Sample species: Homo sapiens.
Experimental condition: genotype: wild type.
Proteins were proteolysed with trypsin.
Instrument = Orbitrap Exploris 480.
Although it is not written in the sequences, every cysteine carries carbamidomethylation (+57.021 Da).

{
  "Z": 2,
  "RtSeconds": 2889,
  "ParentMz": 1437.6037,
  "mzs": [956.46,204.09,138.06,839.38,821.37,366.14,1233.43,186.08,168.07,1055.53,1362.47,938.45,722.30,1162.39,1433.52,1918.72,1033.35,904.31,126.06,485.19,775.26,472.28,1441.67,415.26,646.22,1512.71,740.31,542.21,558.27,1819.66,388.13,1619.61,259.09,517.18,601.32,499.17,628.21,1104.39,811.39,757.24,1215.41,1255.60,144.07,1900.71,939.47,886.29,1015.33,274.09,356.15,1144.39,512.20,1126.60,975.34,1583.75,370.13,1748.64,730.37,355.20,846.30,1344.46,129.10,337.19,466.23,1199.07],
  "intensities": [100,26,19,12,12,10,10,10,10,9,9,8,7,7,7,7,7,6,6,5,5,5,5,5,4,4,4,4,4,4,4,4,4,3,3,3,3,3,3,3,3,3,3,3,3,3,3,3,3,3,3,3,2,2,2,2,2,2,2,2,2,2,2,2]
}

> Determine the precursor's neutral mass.
The expression (m/z − 1.00728) × 2 evaluates to 2873.193 Da.

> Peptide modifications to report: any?
No, there is none to report.

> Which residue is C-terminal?
Valine [V].

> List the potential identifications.
1. EEEEEEEEEAEAGEEAVPEEEGPTVV: almost certain, 99%

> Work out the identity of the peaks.
415.26 y4, 472.28 y5 +G, 601.32 y6 +E, 730.37 y7 +E, 956.46 y9 +PE, 1055.53 y10 +V, 1255.60 y12 +EA, 1441.67 y14 +GE, 1512.71 y15 +A, 259.09 b2 +EE, 388.13 b3 +E, 517.18 b4 +E, 646.22 b5 +E, 775.26 b6 +E, 904.31 b7 +E, 1033.35 b8 +E, 1162.39 b9 +E, 1233.43 b10 +A, 1362.47 b11 +E, 1433.52 b12 +A, 1819.66 b16, 1918.72 b17 +V, 938.45 y9-H2O, 370.13 b3-H2O, 499.17 b4-H2O, 628.21 b5-H2O, 1015.33 b8-H2O, 1144.39 b9-H2O, 1215.41 b10-H2O, 1344.46 b11-H2O, 1900.71 b17-H2O, 355.20 GPTV internal, 356.15 PEE internal, 485.19 PEEE internal, 542.21 PEEEG internal

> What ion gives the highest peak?
Identity of m/z 956.46: y9 - the last 9 residues (PEEEGPTVV), charge 1+.

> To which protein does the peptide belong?
Chromogranin-A (CHGA, P10645), residues 228 to 253.